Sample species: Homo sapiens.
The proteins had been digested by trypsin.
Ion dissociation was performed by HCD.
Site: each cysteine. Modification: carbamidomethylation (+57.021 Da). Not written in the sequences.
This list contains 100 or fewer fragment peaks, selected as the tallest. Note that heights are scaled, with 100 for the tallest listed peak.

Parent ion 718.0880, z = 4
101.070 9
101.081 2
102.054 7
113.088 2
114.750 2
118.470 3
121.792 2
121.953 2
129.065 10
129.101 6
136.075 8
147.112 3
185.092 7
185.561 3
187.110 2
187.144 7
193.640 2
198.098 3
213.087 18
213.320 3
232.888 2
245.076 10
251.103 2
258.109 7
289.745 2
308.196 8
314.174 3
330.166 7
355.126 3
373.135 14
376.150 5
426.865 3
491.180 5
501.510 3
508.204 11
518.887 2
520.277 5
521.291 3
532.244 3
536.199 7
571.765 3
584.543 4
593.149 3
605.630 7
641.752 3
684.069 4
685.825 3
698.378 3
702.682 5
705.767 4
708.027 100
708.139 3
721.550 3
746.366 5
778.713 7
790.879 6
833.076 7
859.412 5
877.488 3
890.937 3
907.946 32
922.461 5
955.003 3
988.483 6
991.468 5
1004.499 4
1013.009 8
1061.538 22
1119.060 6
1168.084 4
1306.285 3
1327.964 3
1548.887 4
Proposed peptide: GAEDYPDPPIPHSYSSDRIHSLSSNK [probable, 90%]
Modifications: none
Theoretical neutral mass: 2868.3315 Da
Precursor error: -3.0 ppm
Intensity explained: 73%
Observed mass: 2868.323 Da
Residues whose order the peaks leave open: G1-A2, P9-I10, S13-D17, R18-N25
Fragment ions:
mz,ion
101.07,a2
102.05,imm(E)
129.07,b2
129.10,y1-H2O
136.08,imm(Y)
147.11,y1
185.09,internal PD-CO
213.09,internal PD
245.08,internal ED
251.10,internal SY
258.11,b3
308.20,internal PPI
355.13,b4-H2O
373.14,b4
376.15,internal DYP
491.18,internal DYPD
508.20,a5
520.28,internal PDPPI
521.29,y9 2+
536.20,b5
605.63,y16 3+
708.03,y19 3+
746.37,y20 3+
778.71,y21 3+
790.88,y14 2+
833.08,y22 3+
859.41,y15 2+
907.95,y16 2+
1004.50,y18-NH3 2+
1013.01,y18 2+
1061.54,y19 2+
1119.06,y20 2+